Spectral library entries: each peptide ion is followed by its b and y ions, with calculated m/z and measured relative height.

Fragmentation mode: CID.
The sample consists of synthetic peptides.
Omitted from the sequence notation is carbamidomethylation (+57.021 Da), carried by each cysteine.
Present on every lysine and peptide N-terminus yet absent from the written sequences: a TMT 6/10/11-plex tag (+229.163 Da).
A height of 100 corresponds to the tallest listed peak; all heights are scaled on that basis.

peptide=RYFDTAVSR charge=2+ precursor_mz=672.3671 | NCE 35
262.151 (1.0) "y2"
386.271 (7.0) "b1"
406.219 (3.0) "b4++"
432.257 (3.0) "y4"
479.735 (2.0) "y8++"
492.261 (5.0) "b6++"
533.304 (100.0) "y5"
541.795 (7.0) "b7++"
549.335 (3.0) "b2"
585.311 (14.0) "b8++"
648.331 (6.0) "y6"
696.403 (2.0) "b3"
795.400 (5.0) "y7"
811.430 (99.0) "b4"
912.478 (1.0) "b5"
958.463 (14.0) "y8"
983.515 (3.0) "b6"
1082.583 (4.0) "b7"
1169.615 (12.0) "b8"

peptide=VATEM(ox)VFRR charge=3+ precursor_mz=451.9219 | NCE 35
175.119 (29.5) "y1"
239.648 (4.5) "y3++"
289.182 (9.1) "y4++"
329.239 (4.5) "b1"
331.220 (100.0) "y2"
362.700 (48.9) "y5++"
400.276 (10.2) "b2"
427.221 (4.5) "y6++"
478.288 (15.9) "y3"
501.323 (15.9) "b3"
513.263 (4.5) "y8++"
577.357 (5.7) "y4"
590.323 (50.0) "b8++"
630.366 (71.6) "b4"
777.401 (6.8) "b5"
876.470 (2.3) "b6"

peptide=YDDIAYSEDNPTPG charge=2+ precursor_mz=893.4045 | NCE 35
371.193 (9.0) "y4"
393.234 (1.0) "b1"
485.235 (4.0) "y5"
508.260 (2.0) "b2"
600.262 (5.0) "y6"
623.287 (4.0) "b3"
729.305 (8.0) "y7"
736.371 (12.0) "b4"
807.409 (100.0) "b5"
816.337 (21.0) "y8"
970.472 (44.0) "b6"
979.400 (4.0) "y9"
1050.438 (5.0) "y10"
1057.504 (9.0) "b7"
1186.547 (6.0) "b8"
1301.573 (8.0) "b9"
1415.616 (52.0) "b10"
1512.669 (1.0) "b11"
1613.717 (54.0) "b12"

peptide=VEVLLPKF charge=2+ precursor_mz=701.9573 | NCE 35
329.239 (12.0) "b1"
458.281 (39.0) "b2"
473.320 (2.0) "y6++"
523.344 (3.0) "y2"
537.842 (4.0) "y7++"
557.350 (28.0) "b3"
619.418 (19.0) "b7++"
620.397 (100.0) "y3"
670.434 (46.0) "b4"
733.481 (28.0) "y4"
783.518 (57.0) "b5"
846.565 (22.0) "y5"
880.570 (1.0) "b6"
945.633 (16.0) "y6"
1074.676 (19.0) "y7"

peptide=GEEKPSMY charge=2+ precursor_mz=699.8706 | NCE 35
287.192 (7.0) "b1"
313.122 (4.0) "y2"
416.234 (30.0) "b2"
451.771 (51.0) "b4++"
497.206 (9.0) "y4"
500.297 (6.0) "b5++"
543.813 (73.0) "b6++"
545.277 (61.0) "b3"
609.334 (100.0) "b7++"
854.464 (41.0) "y5"
902.535 (24.0) "b4"
983.507 (20.0) "y6"
1112.550 (5.0) "y7"

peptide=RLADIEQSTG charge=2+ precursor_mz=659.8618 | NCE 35
264.119 (3.0) "y3"
386.271 (8.0) "b1"
392.178 (8.0) "y4"
399.755 (11.0) "b5++"
464.277 (73.0) "b6++"
499.355 (6.0) "b2"
521.220 (2.0) "y5"
528.306 (99.0) "b7++"
570.393 (14.0) "b3"
571.822 (100.0) "b8++"
622.346 (61.0) "b9++"
634.304 (16.0) "y6"
685.419 (84.0) "b4"
749.331 (6.0) "y7"
798.503 (15.0) "b5"
820.368 (11.0) "y8"
927.546 (30.0) "b6"
933.452 (2.0) "y9"
1055.605 (25.0) "b7"
1142.637 (8.0) "b8"